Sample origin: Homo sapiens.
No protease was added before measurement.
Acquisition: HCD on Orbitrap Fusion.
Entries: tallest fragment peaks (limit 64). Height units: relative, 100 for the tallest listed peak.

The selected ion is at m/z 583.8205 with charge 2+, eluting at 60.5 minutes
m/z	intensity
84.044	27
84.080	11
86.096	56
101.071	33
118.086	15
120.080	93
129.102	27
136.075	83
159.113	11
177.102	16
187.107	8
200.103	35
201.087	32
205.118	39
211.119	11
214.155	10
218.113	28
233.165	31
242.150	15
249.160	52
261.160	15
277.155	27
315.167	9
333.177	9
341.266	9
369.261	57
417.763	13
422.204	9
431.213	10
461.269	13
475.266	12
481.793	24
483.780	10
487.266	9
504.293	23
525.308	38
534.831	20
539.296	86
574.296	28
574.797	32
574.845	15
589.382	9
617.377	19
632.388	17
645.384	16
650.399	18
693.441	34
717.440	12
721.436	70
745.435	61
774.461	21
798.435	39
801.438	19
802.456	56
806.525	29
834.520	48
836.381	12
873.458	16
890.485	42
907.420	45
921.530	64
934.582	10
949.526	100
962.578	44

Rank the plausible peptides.
YLARIQGFQA
How sure: very high, 99%
Also possible: nothing close

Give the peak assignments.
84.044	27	imm(Q-NH3)
84.080	11	?
86.096	56	imm(L/I)
101.071	33	imm(Q)
118.086	15	?
120.080	93	imm(F)
129.102	27	?
136.075	83	imm(Y)
159.113	11	?
177.102	16	?
187.107	8	?
200.103	35	y(2)-H2O
201.087	32	y(2)-NH3
205.118	39	?
211.119	11	?
214.155	10	int(IQ-CO)
218.113	28	y(2)
233.165	31	?
242.150	15	int(IQ)
249.160	52	a(2)
261.160	15	?
277.155	27	b(2)
315.167	9	?
333.177	9	?
341.266	9	?
369.261	57	?
417.763	13	?
422.204	9	y(4)
431.213	10	?
461.269	13	?
475.266	12	b(8)^2
481.793	24	?
483.780	10	?
487.266	9	b(4)-NH3
504.293	23	b(4)
525.308	38	?
534.831	20	?
539.296	86	b(9)^2
574.296	28	?
574.797	32	?
574.845	15	?
589.382	9	a(5)
617.377	19	b(5)
632.388	17	?
645.384	16	?
650.399	18	?
693.441	34	?
717.440	12	a(6)
721.436	70	?
745.435	61	b(6)
774.461	21	a(7)
798.435	39	?
801.438	19	?
802.456	56	b(7)
806.525	29	?
834.520	48	?
836.381	12	?
873.458	16	y(8)-NH3
890.485	42	y(8)
907.420	45	?
921.530	64	a(8)
934.582	10	?
949.526	100	b(8)
962.578	44	?
Likely also present: RVLPPSALQSV, charge 2, m/z 583.85; its peaks: 118.09: y(1); 205.12: y(2); 333.18: y(3); 369.26: b(3); 650.40: b(6); 721.44: b(7); 798.44: y(8); 834.52: b(8); 962.58: b(9)